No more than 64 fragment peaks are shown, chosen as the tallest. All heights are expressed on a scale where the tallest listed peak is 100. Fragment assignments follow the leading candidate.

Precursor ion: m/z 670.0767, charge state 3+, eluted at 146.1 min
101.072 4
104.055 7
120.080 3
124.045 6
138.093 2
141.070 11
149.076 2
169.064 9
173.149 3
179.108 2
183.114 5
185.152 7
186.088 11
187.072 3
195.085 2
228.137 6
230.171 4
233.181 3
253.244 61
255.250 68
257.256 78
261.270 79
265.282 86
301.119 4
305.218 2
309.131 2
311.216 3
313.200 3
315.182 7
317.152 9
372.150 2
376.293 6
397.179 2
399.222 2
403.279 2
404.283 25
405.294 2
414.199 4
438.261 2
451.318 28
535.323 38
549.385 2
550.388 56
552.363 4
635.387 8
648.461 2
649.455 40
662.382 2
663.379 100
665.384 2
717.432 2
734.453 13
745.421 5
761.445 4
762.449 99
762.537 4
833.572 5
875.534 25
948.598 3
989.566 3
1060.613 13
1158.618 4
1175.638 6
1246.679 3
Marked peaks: {"y_1": 451.318, "y_2": 550.388, "y_3": 649.455, "y_4": 762.537, "y_5": 833.572, "y_6": 948.598, "b_1": 404.283, "b_2": 535.323, "b_3": 663.379, "b_4": 762.449, "b_5": 875.534, "b_6": 989.566, "b_7": 1060.613, "b_8": 1175.638, "b_9": 1246.679, "b_4-NH3": 745.421, "b_8-NH3": 1158.618, "a_1": 376.293, "a_3": 635.387, "a_4": 734.453, "internal NA": 186.088, "internal AD": 187.072, "internal NADA": 372.150, "internal DAIV": 399.222, "internal LNAD": 414.199, "imm(Q)": 101.072, "imm(M)": 104.055}
Hits:
  [+304.2071]-VMQVLNADAIVVK[+304.2071] (confidence 99%)
PTMs: a TMTpro tag on the N-terminus and a TMTpro tag on K13; Calculated mass: 2007.2048 Da; Error: +1.7 ppm; Intensity explained: 51%; Backbone bonds with an ion: 12 of 12; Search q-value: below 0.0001; Measured neutral mass: 2007.208 Da; Order not shown by the fragments: none

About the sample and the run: Organism: Cricetulus griseus. Sample details: run type: fraction series; strain: CHO-K1 GS; material: cells; extract: tryptic peptides, high pH reversed-phase fraction; fraction: fraction 4. Peptides were generated by digestion with trypsin. Run on timsTOF Pro.